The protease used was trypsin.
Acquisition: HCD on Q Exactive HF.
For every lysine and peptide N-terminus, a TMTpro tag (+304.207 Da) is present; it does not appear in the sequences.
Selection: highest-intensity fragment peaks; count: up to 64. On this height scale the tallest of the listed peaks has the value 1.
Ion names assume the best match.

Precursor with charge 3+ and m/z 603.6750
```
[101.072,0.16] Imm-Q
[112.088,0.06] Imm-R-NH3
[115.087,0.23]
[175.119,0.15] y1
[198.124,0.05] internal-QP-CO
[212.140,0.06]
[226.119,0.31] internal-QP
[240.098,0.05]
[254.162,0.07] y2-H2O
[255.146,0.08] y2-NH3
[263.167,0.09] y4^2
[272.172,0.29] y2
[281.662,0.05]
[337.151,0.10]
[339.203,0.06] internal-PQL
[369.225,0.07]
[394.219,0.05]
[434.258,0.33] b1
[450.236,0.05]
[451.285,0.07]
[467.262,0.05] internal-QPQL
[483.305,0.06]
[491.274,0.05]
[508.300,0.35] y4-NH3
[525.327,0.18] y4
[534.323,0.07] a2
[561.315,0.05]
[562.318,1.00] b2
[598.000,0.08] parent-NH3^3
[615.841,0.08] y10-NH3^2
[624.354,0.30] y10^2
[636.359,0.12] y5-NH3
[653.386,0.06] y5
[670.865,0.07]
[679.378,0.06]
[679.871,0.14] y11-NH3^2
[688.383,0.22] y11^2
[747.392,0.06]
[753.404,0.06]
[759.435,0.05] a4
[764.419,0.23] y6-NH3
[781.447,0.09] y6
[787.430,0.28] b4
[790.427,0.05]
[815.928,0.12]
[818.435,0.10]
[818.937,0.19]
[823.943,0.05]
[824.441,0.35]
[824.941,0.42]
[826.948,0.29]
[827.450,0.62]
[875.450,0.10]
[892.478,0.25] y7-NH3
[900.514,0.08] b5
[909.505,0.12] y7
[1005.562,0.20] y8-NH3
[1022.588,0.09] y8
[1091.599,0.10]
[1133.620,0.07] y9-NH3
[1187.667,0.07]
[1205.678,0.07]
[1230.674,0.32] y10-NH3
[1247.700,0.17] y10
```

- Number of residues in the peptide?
  Length: 12 residues.

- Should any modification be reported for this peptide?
  Modifications to report: none.

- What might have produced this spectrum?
  EQPQLQQQPRPR (confidence 0.99)

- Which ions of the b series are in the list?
  b1, b2, b4 and b5.

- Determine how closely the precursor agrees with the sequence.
  The theoretical m/z is 603.6732, which gives an error of +3.0 ppm.

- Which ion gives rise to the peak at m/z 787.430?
  At m/z 787.430: b4, corresponding to the first 4 residues (EQPQ), charge 1+.